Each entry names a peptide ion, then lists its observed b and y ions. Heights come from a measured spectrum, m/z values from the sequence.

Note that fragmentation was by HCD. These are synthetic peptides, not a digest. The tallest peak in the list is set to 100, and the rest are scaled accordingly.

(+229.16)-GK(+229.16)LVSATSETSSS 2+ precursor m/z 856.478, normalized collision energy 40
BEGIN PEAKS
- 106.050 | 5 [y1]
- 193.082 | 32 [y2]
- 280.114 | 4 [y3]
- 287.192 | 5 [b1]
- 507.839 | 85 [b6++]
- 558.363 | 100 [b7++]
- 601.879 | 80 [b8++]
- 644.450 | 35 [b2]
- 666.400 | 96 [b9++]
- 716.924 | 27 [b10++]
- 757.534 | 36 [b3]
- 760.440 | 5 [b11++]
- 943.634 | 24 [b5]
- 1014.671 | 17 [b6]
- 1115.719 | 12 [b7]
- 1202.751 | 7 [b8]
END PEAKS

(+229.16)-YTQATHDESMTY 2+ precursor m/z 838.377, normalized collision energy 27
BEGIN PEAKS
- 283.129 | 5 [y2]
- 393.234 | 2 [b1]
- 466.245 | 8 [b6++]
- 494.281 | 2 [b2]
- 523.759 | 37 [b7++]
- 588.280 | 61 [b8++]
- 631.796 | 100 [b9++]
- 693.377 | 12 [b4]
- 697.316 | 25 [b10++]
- 747.840 | 28 [b11++]
- 794.425 | 25 [b5]
- 882.330 | 5 [y7]
- 931.484 | 9 [b6]
- 983.378 | 2 [y8]
- 1046.510 | 8 [b7]
- 1054.415 | 1 [y9]
- 1175.553 | 5 [b8]
- 1262.585 | 4 [b9]
- 1393.625 | 2 [b10]
END PEAKS

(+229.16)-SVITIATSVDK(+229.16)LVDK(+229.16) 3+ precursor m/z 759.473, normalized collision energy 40
BEGIN PEAKS
- 317.202 | 56 [b1]
- 376.276 | 100 [y1]
- 416.271 | 67 [b2]
- 491.303 | 28 [y2]
- 529.355 | 53 [b3]
- 530.860 | 75 [y5++]
- 588.374 | 8 [y6++]
- 590.371 | 25 [y3]
- 630.402 | 66 [b4]
- 637.908 | 6 [y7++]
- 681.424 | 11 [y8++]
- 703.455 | 24 [y4]
- 731.948 | 11 [y9++]
- 743.486 | 32 [b5]
- 767.466 | 17 [y10++]
- 787.482 | 20 [b11++]
- 814.524 | 31 [b6]
- 824.008 | 9 [y11++]
- 844.024 | 12 [b12++]
- 874.532 | 23 [y12++]
- 893.558 | 6 [b13++]
- 915.571 | 15 [b7]
- 931.074 | 13 [y13++]
- 951.072 | 21 [b14++]
- 980.608 | 5 [y14++]
- 1002.603 | 6 [b8]
- 1101.672 | 2 [b9]
- 1175.740 | 10 [y6]
- 1216.699 | 19 [b10]
- 1274.808 | 4 [y7]
- 1361.840 | 10 [y8]
- 1462.888 | 6 [y9]
- 1533.925 | 8 [y10]
- 1573.957 | 1 [b11]
- 1647.009 | 2 [y11]
- 1748.057 | 2 [y12]
END PEAKS

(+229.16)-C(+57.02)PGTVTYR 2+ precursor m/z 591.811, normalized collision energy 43
BEGIN PEAKS
- 175.119 | 100 [y1]
- 338.182 | 14 [y2]
- 390.201 | 70 [b1]
- 439.230 | 9 [y3]
- 538.298 | 6 [y4]
- 544.275 | 22 [b3]
- 645.323 | 46 [b4]
- 696.367 | 7 [y6]
- 744.391 | 12 [b5]
- 793.420 | 39 [y7]
- 845.439 | 8 [b6]
- 1008.502 | 6 [b7]
END PEAKS

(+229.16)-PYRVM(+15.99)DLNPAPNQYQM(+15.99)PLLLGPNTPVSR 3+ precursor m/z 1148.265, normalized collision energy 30
BEGIN PEAKS
- 175.119 | 8 [y1]
- 262.151 | 4 [y2]
- 458.272 | 15 [y4]
- 504.263 | 15 [b6++]
- 559.320 | 4 [y5]
- 617.826 | 23 [b8++]
- 632.375 | 12 [y12++]
- 666.353 | 15 [b9++]
- 701.871 | 54 [b10++]
- 750.398 | 4 [b11++]
- 770.416 | 31 [y7]
- 807.419 | 8 [b12++]
- 827.437 | 92 [y8]
- 871.448 | 19 [b13++]
- 940.521 | 54 [y9]
- 952.980 | 15 [b14++]
- 1007.518 | 12 [b6]
- 1017.009 | 35 [b15++]
- 1021.030 | 27 [y18++]
- 1053.605 | 27 [y10]
- 1090.527 | 35 [b16++]
- 1105.075 | 12 [y20++]
- 1120.602 | 8 [b7]
- 1139.053 | 12 [b17++]
- 1166.689 | 8 [y11]
- 1195.595 | 12 [b18++]
- 1234.645 | 31 [b8]
- 1252.137 | 12 [b19++]
- 1263.742 | 100 [y12]
- 1308.679 | 12 [b20++]
- 1402.735 | 42 [b10]
- 1410.777 | 15 [y13]
- 1538.836 | 8 [y14]
END PEAKS

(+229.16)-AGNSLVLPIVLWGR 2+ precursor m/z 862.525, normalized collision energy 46
BEGIN PEAKS
- 175.119 | 42 [y1]
- 232.140 | 15 [y2]
- 301.207 | 28 [b1]
- 358.229 | 20 [b2]
- 418.220 | 15 [y3]
- 472.272 | 35 [b3]
- 477.300 | 1 [y8++]
- 531.304 | 47 [y4]
- 559.304 | 81 [b4]
- 630.372 | 8 [y5]
- 672.388 | 100 [b5]
- 743.456 | 20 [y6]
- 771.456 | 86 [b6]
- 840.509 | 17 [y7]
- 884.540 | 39 [b7]
- 953.593 | 7 [y8]
- 981.593 | 1 [b8]
- 1052.661 | 4 [y9]
- 1094.677 | 3 [b9]
- 1165.746 | 3 [y10]
- 1252.778 | 2 [y11]
- 1423.842 | 2 [y13]
END PEAKS

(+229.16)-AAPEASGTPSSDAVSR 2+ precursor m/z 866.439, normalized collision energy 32
BEGIN PEAKS
- 175.119 | 12 [y1]
- 262.151 | 4 [y2]
- 301.207 | 50 [b1]
- 361.219 | 2 [y3]
- 372.244 | 100 [b2]
- 432.257 | 63 [y4]
- 469.297 | 2 [b3]
- 547.283 | 3 [y5]
- 598.340 | 19 [b4]
- 634.315 | 2 [y6]
- 669.377 | 12 [b5]
- 680.821 | 5 [y14++]
- 716.339 | 5 [y15++]
- 721.348 | 1 [y7]
- 756.409 | 9 [b6]
- 813.430 | 6 [b7]
- 818.400 | 22 [y8]
- 914.478 | 29 [b8]
- 919.448 | 3 [y9]
- 976.469 | 10 [y10]
- 1063.501 | 12 [y11]
- 1098.563 | 2 [b10]
- 1134.539 | 17 [y12]
- 1263.581 | 4 [y13]
- 1300.622 | 21 [b12]
- 1360.634 | 69 [y14]
- 1371.659 | 4 [b13]
- 1431.671 | 19 [y15]
- 1470.727 | 3 [b14]
- 1557.759 | 4 [b15]
END PEAKS

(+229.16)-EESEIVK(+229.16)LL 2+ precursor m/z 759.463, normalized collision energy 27
BEGIN PEAKS
- 359.213 | 16 [b1]
- 488.255 | 19 [b2]
- 575.287 | 3 [b3]
- 602.444 | 13 [y3]
- 637.374 | 59 [b7++]
- 693.916 | 100 [b8++]
- 701.512 | 10 [y4]
- 704.330 | 12 [b4]
- 814.596 | 9 [y5]
- 817.414 | 8 [b5]
- 916.482 | 8 [b6]
- 943.639 | 2 [y6]
- 1030.671 | 10 [y7]
- 1159.714 | 6 [y8]
END PEAKS

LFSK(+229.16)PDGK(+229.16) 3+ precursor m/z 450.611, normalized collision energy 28
BEGIN PEAKS
- 261.160 | 18 [b2]
- 323.192 | 36 [y4++]
- 348.192 | 4 [b3]
- 353.228 | 2 [b4++]
- 376.276 | 5 [y1]
- 433.297 | 60 [y2]
- 501.821 | 17 [y5++]
- 545.337 | 76 [y6++]
- 548.324 | 33 [y3]
- 618.871 | 17 [y7++]
- 645.377 | 100 [y4]
- 705.450 | 9 [b4]
END PEAKS